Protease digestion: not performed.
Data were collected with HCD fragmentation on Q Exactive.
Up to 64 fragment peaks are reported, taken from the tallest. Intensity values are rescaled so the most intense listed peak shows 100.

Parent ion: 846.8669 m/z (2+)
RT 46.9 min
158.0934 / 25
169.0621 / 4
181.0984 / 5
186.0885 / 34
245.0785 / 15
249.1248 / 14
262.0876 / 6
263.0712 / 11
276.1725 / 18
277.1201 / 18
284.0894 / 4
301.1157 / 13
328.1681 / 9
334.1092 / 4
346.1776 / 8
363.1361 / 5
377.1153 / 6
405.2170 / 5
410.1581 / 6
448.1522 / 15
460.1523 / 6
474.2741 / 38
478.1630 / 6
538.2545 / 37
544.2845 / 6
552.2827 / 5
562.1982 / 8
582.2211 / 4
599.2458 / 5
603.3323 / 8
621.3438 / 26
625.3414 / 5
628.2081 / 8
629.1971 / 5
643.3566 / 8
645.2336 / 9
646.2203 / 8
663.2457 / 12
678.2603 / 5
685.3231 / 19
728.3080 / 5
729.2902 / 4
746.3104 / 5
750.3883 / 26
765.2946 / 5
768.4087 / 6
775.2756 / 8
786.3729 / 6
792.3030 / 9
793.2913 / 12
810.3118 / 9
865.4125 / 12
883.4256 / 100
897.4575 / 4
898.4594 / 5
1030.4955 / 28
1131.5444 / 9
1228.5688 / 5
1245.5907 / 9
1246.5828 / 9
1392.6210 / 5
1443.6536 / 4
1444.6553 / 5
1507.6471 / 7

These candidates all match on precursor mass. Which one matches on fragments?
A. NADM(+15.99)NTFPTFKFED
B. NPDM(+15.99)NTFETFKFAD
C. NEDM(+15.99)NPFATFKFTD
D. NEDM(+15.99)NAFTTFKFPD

A, sequence NADM(+15.99)NTFPTFKFED. A count of matched b and y ions gives 16 for A, 0 for B, 0 for C and 0 for D.

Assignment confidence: secure
Assigned peaks: {"a(2)": 158.0934, "b(2)-NH3": 169.0621, "b(2)": 186.0885, "y(2)-H2O": 245.0785, "TF internal": 249.1248, "M(+15.99)N internal": 262.0876, "DM(+15.99) internal": 263.0712, "FK internal": 276.1725, "FE internal": 277.1201, "b(3)-NH3": 284.0894, "b(3)": 301.1157, "TFP-H2O internal": 328.1681, "ADM(+15.99) internal": 334.1092, "TFP internal": 346.1776, "M(+15.99)NT internal": 363.1361, "DM(+15.99)N internal": 377.1153, "KFE internal": 405.2170, "y(3)": 410.1581, "b(4)": 448.1522, "PTFK internal": 474.2741, "DM(+15.99)NT internal": 478.1630, "y(4)": 538.2545, "FKFE internal": 552.2827, "b(5)": 562.1982, "b(6)-CH4SO": 599.2458, "PTFKF internal": 621.3438, "b(6)-H2O": 645.2336, "b(6)-NH3": 646.2203, "b(6)": 663.2457, "y(5)": 685.3231, "b(7)-CH4SO": 746.3104, "PTFKFE internal": 750.3883, "y(6)": 786.3729, "b(7)-H2O": 792.3030, "b(7)-NH3": 793.2913, "b(7)": 810.3118, "y(7)-H2O": 865.4125, "y(7)": 883.4256, "y(8)": 1030.4955, "y(9)": 1131.5444, "y(10)-NH3": 1228.5688, "y(10)": 1245.5907, "y(11)": 1392.6210, "y(12)-CH4SO": 1443.6536, "y(12)-CH4SO isotope": 1444.6553, "y(12)": 1507.6471}